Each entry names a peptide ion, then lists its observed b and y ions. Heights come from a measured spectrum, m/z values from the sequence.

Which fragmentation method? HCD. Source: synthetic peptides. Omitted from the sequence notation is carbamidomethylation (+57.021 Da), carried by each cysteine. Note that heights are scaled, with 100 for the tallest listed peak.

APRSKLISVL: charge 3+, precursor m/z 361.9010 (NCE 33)
132.102 100 y1
169.097 4 b2
231.170 2 y2
270.666 3 b5^2+
318.202 28 y3
325.198 6 b3
327.208 13 b6^2+
383.750 4 b7^2+
412.230 6 b4
427.266 7 b8^2+
431.286 2 y4
540.325 31 b5
653.409 37 b6
766.493 11 b7
853.525 5 b8

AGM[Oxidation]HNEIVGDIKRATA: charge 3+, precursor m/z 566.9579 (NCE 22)
276.101 6 b3
330.214 100 y6^2+
385.169 13 b7^2+
387.727 9 y7^2+
413.160 6 b4
416.238 28 y8^2+
418.241 6 y4
434.703 11 b8^2+
465.772 18 y9^2+
520.727 12 b10^2+
586.835 5 y11^2+
643.857 30 y12^2+
656.246 10 b6
659.420 9 y6
712.386 56 y13^2+
754.886 7 b14^2+
769.330 20 b7
774.447 7 y7
805.409 6 b15^2+
831.468 30 y8
868.398 12 b8
925.420 4 b9
930.537 8 y9
1040.447 27 b10

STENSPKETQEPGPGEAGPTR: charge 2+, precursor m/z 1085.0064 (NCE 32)
430.241 11 y4
501.278 9 y5
519.205 7 b5
713.334 23 y14^2+
784.395 8 y8
825.908 51 y16^2+
869.424 12 y17^2+
873.395 13 b8
926.445 17 y18^2+
938.469 100 y10
990.966 10 y19^2+
1067.512 19 y11
1195.570 13 y12
1231.544 20 b11
1296.618 30 y13
1425.661 16 y14
1650.808 22 y16

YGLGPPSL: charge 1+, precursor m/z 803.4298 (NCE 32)
132.102 1 y1
219.134 3 y2
221.092 3 b2
316.187 23 y3
334.176 1 b3
391.198 2 b4
413.239 100 y4
470.261 14 y5
488.250 3 b5
583.345 1 y6
585.303 1 b6
640.366 1 y7
672.335 2 b7

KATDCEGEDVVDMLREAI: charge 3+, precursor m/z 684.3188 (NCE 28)
132.102 24 y1
200.139 2 b2
203.139 7 y2
301.187 4 b3
366.707 3 y6^2+
416.214 6 b4
446.179 4 b8^2+
473.755 4 y8^2+
488.283 18 y4
503.693 34 b9^2+
576.245 3 b5
601.367 28 y5
602.761 4 b11^2+
660.275 6 b12^2+
705.287 9 b6
732.407 27 y6
762.309 5 b7
847.434 100 y7
860.387 13 b15^2+
891.351 11 b8
924.909 33 b16^2+
946.503 46 y8
960.427 39 b17^2+
1006.378 70 b9
1045.571 2 y9
1105.447 41 b10
1160.598 3 y10
1204.515 2 b11
1319.542 5 b12

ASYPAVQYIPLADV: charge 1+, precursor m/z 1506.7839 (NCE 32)
322.140 6 b3
419.193 15 b4
490.230 24 b5
514.287 100 y5
589.298 21 b6
627.371 21 y6
717.357 33 b7
880.420 27 b8

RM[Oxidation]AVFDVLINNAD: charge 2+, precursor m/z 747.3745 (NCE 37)
134.045 5 y1
205.082 11 y2
304.144 2 b2
319.125 7 y3
368.676 11 b6^2+
375.181 3 b3
418.210 14 b7^2+
433.168 4 y4
474.249 16 b4
474.752 5 b8^2+
621.318 6 b5
645.337 3 b11^2+
659.336 1 y6
680.856 2 b12^2+
736.345 100 b6
835.413 90 b7
948.497 80 b8
1061.581 14 b9
1175.624 5 b10

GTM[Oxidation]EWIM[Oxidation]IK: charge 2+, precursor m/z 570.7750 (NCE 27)
147.113 24 y1
159.076 18 b2
260.197 17 y2
306.112 13 b3
407.232 50 y3
435.154 14 b4
491.740 100 y7^2+
520.316 57 y4
542.264 18 y8^2+
621.234 13 b5
706.396 67 y5
734.318 7 b6
835.438 78 y6
881.353 5 b7
982.474 41 y7
994.437 5 b8

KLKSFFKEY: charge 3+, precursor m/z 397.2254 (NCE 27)
182.081 100 y1
242.186 10 b2
293.647 2 y4^2+
311.124 4 y2
367.181 2 y5^2+
439.219 11 y3
440.276 2 b7^2+
474.745 8 y7^2+
504.797 5 b8^2+
531.287 24 y8^2+
586.287 17 y4
733.356 4 y5
751.450 8 b6
820.388 12 y6
948.483 2 y7

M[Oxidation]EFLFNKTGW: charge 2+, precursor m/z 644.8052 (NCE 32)
205.097 44 y1
262.119 43 y2
277.085 83 b2
363.166 6 y3
424.154 100 b3
491.261 52 y4
537.238 15 b4
605.304 42 y5
752.373 66 y6
865.457 40 y7
1012.525 34 y8
1027.492 9 b8
1141.568 6 y9

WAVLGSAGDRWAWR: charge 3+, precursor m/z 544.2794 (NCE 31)
175.119 6 y1
258.124 29 b2
357.192 8 b3
361.198 1 y2
387.712 8 y5^2+
432.235 1 y3
470.276 2 b4
473.736 1 y7^2+
509.254 2 y8^2+
552.770 4 y9^2+
581.281 46 y10^2+
618.315 2 y4
637.823 75 y11^2+
687.357 100 y12^2+
722.876 72 y13^2+
774.416 2 y5
1013.516 1 b10
1270.633 1 b12